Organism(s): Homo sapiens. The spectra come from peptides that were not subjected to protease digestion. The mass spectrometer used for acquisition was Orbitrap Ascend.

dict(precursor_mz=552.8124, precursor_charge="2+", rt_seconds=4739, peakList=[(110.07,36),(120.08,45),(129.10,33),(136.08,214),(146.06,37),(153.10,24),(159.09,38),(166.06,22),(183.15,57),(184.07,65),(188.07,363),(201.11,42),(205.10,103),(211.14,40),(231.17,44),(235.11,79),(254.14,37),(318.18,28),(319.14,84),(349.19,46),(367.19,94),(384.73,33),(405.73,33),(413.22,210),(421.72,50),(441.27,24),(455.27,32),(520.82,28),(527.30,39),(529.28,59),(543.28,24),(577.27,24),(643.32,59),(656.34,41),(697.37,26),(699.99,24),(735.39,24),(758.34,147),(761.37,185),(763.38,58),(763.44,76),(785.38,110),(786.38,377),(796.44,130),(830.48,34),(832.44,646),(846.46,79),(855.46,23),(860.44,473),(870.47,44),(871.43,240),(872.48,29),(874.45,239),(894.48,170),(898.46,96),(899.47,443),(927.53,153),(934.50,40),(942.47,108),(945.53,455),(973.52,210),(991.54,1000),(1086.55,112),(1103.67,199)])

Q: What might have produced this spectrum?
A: IPMGKSM(ox)LVL
Match confidence: high
Also possible: none

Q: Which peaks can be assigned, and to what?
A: y9 = 991.54, a9 = 945.53, b8 = 874.45, b9 = 973.52, b7 = 761.37, y8 = 894.48, y9-CH4SO = 927.53, a8 = 846.46, y7 = 763.44, a2 = 183.15, y2 = 231.17, b2 = 211.14, b5 = 527.30, y8-CH4SO = 830.48, precursor-CH4SO++ = 520.82, b7-CH4SO = 697.37
Likely co-fragmented peptide: YAIDNPLHY (2+), giving b2 = 235.11, y2 = 319.14, y4 = 529.28, b5 = 577.27, y5 = 643.32, y7 = 871.43, y8 = 942.47